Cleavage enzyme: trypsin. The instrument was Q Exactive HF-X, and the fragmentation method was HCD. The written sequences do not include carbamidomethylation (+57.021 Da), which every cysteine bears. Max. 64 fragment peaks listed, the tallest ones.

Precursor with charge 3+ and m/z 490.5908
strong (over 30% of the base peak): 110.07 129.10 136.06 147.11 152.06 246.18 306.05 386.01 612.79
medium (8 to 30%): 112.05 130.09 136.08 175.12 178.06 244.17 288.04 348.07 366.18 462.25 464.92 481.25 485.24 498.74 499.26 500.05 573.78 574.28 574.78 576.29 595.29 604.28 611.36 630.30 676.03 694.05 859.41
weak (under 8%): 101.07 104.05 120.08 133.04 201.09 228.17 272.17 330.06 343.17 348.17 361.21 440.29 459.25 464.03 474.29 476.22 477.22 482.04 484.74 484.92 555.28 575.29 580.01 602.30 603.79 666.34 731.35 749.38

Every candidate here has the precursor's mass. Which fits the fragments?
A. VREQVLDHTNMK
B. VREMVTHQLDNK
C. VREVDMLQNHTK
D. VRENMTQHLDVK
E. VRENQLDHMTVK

D = VRENMTQHLDVK. Matching b and y ions: 2 for A, 1 for B, 2 for C, 13 for D and 4 for E.

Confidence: very strong, 99%
Labelled peaks:
101.07: imm(Q)
104.05: imm(M)
110.07: imm(H)
120.08: b2-NH3++
129.10: y1-H2O
130.09: y1-NH3
147.11: y1
228.17: y2-H2O
246.18: y2
361.21: y3
366.18: b6++
474.29: y4
481.25: b4-H2O
484.92: p-NH3+++
498.74: b8++
499.26: b4
555.28: b9++
603.79: b10-H2O++
604.28: b10-NH3++
611.36: y5
612.79: b10++
630.30: b5
731.35: b6
859.41: b7